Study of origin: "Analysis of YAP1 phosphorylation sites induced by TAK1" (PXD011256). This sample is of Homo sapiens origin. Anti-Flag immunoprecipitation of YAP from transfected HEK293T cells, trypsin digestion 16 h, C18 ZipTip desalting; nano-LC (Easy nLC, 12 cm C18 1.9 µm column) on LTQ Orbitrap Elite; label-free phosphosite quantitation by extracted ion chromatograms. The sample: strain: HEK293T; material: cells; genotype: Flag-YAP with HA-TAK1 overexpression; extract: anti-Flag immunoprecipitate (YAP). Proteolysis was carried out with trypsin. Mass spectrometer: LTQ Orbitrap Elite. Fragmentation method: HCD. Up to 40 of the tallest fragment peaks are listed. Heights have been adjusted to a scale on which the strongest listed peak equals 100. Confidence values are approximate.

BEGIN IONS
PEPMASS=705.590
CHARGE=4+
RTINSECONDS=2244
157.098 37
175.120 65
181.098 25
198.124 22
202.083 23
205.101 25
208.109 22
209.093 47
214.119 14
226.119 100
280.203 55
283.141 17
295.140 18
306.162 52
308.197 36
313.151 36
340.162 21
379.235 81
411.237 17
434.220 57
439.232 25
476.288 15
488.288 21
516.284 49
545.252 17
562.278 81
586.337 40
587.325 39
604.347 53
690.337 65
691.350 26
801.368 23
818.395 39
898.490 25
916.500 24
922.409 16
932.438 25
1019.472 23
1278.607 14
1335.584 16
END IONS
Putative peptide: QPPPLAPQSPQGGVMGGSNSNQQQQMR (very likely)
Mods: none
Chemical formula: C115H187N39O40S2
Calculated monoisotopic mass: 2818.3239 Da
Share of listed intensity explained: 83%
Protein match: Transcriptional coactivator YAP1 (YAP1, P46937)
Protein's organism: Homo sapiens
Observed mass: 2818.331 Da
Fragment annotation: y(1) (175.120) | y(2) (306.162) | y(3) (434.220) | y(4) (562.278) | y(5) (690.337) | y(6) (818.395) | y(7) (932.438) | y(8) (1019.472) | b(2) (226.119) | b(6) (604.347) | b(9) (916.500) | y(4)-NH3 (545.252) | y(6)-NH3 (801.368) | b(2)-H2O (208.109) | b(2)-NH3 (209.093) | b(5)-NH3 (516.284) | b(6)-H2O (586.337) | b(6)-NH3 (587.325) | a(2) (198.124) | internal-GV (157.098) | internal-SN (202.083) | internal-GGV (214.119) | internal-PQG (283.141) | internal-PQS-H2O (295.140) | internal-PPL (308.197) | internal-PQS (313.151) | internal-PQGG (340.162) | internal-PPLA (379.235) | internal-PQGGV (439.232) | internal-PPPLA (476.288)